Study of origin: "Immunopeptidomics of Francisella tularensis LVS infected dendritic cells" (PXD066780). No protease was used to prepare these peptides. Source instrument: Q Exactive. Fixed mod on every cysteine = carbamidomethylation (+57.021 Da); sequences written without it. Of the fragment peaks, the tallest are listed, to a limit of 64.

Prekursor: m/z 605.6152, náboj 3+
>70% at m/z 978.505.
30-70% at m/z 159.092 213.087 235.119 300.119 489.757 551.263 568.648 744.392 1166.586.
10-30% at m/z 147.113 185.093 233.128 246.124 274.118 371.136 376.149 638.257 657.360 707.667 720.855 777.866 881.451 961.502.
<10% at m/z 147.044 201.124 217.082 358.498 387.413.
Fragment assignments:
m/z 147.113: y1 +K
m/z 657.360: y5
m/z 744.392: y6 +S
m/z 881.451: y7 +H
m/z 978.505: y8 +P
m/z 489.757: y8++
m/z 1166.586: y10 +ST
m/z 777.866: y13++ +DSW
m/z 551.263: y14+++ +P
m/z 376.149: b3 +YPD
m/z 233.128: a2
m/z 185.093: internal-PD-CO
m/z 201.124: internal-SL
m/z 213.087: internal-PD
m/z 235.119: internal-PH
m/z 246.124: internal-SW-CO
m/z 274.118: internal-SW
m/z 300.119: internal-PDS
m/z 159.092: imm. W
Proposed sequence: YPDSWSTPHSYFSLK
How sure: fairly confident
Molecular formula: C86H115N19O25; Precursor mass error: -4.1 ppm; Bond coverage: 9 of 14; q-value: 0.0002; From protein: Interleukin-12 subunit beta (Il12b, P43432); Location: 255-269; Measured neutral mass: 1813.824 Da; Stretches of unproven order: S4-W5, S6-T7, Y11-L14